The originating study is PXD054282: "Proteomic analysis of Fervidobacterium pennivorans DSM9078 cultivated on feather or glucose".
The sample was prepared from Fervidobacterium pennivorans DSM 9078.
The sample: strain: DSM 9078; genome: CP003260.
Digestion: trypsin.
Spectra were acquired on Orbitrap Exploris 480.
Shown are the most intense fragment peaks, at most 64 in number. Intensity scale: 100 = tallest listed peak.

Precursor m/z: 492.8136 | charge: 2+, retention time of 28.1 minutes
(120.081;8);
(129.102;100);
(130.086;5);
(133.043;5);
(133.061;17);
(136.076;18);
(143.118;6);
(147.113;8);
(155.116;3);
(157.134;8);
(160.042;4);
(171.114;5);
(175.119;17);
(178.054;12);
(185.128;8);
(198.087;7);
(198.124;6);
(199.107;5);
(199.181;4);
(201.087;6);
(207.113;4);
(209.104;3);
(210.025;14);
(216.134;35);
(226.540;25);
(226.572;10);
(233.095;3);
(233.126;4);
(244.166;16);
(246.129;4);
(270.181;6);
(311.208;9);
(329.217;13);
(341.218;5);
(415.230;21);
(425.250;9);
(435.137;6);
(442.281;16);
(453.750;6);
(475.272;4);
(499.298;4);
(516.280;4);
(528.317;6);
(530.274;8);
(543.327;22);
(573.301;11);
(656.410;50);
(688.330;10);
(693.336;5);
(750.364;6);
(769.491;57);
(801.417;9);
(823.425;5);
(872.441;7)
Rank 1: SKILTPGLR
ID confidence: very high
Alternatives: nothing close
Modified residues: none
Elemental formula: C44H81N13O12
Calculated monoisotopic mass: 983.6128 Da
Intensity explained: 36%
Backbone bonds with an ion: 5 of 8
Species: Fervidobacterium pennivorans
Specificity: one end was not made by the enzyme
Annotation:
y1: 175.119
b2-H2O: 198.124
b2-NH3: 199.107
b2: 216.134
b3-H2O: 311.208
b3: 329.217
y4-NH3: 425.250
y4: 442.281
y5: 543.327
y6: 656.410
y7: 769.491